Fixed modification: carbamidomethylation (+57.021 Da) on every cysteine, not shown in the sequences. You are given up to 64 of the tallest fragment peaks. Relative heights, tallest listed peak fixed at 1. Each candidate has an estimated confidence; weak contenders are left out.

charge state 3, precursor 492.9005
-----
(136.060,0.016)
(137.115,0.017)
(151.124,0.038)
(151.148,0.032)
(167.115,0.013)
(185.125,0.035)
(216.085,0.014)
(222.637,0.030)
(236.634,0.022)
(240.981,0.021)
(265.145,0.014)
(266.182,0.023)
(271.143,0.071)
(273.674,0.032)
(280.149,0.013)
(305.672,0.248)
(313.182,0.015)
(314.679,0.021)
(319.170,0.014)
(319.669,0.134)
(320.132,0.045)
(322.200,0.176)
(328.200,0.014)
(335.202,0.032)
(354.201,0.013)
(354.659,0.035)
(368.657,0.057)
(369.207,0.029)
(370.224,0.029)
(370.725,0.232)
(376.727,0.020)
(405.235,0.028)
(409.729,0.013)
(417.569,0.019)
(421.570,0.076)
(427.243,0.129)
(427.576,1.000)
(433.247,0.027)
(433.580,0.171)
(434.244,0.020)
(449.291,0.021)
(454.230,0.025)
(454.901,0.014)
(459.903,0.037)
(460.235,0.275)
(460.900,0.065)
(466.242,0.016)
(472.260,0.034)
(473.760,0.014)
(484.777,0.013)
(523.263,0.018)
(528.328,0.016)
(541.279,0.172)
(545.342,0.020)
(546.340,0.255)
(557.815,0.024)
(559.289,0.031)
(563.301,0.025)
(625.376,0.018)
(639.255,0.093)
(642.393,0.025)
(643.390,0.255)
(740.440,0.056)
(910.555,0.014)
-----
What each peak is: 185.125 y1 | 313.182 y2 | 449.291 y3 | 546.340 y4 | 273.674 y4²⁺ | 643.390 y5 | 322.200 y5²⁺ | 740.440 y6 | 370.725 y6²⁺ | 266.182 b2 | 167.115 y1-H2O | 528.328 y4-H2O | 405.235 y7-H3PO4²⁺ | 473.760 y8-H3PO4²⁺ | 335.202 b3-H3PO4 | 472.260 b4-H3PO4 | 236.634 b4-H3PO4²⁺ | 639.255 b5-H3PO4 | 320.132 b5-H3PO4²⁺ | 368.657 b6-H3PO4²⁺ | 460.235 parent-H3PO4³⁺
Top hit: R[Label:13C(6)15N(4)]VS[Phospho]HS[Phospho]PPPK[Label:13C(6)15N(2)]QR[Label:13C(6)15N(4)] (0.99)
Modified residues: a heavy SILAC label on R1, phosphorylation on S3, phosphorylation on S5, a heavy SILAC label on K9 and a heavy SILAC label on R11
Chemical formula: C37[13C]18H95N11[15N]10O21P2
Matched intensity: 38%
Bond coverage: 7 of 10
Precursor neutral mass: 1475.680 Da
Residues whose order the peaks leave open: R1-V2, S3-S5

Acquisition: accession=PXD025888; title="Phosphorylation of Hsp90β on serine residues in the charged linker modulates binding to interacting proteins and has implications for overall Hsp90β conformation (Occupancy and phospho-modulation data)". The biological material was derived from Homo sapiens. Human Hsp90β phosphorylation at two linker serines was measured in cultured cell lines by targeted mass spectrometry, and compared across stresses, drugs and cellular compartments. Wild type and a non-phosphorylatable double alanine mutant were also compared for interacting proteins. MS used: Orbitrap Fusion.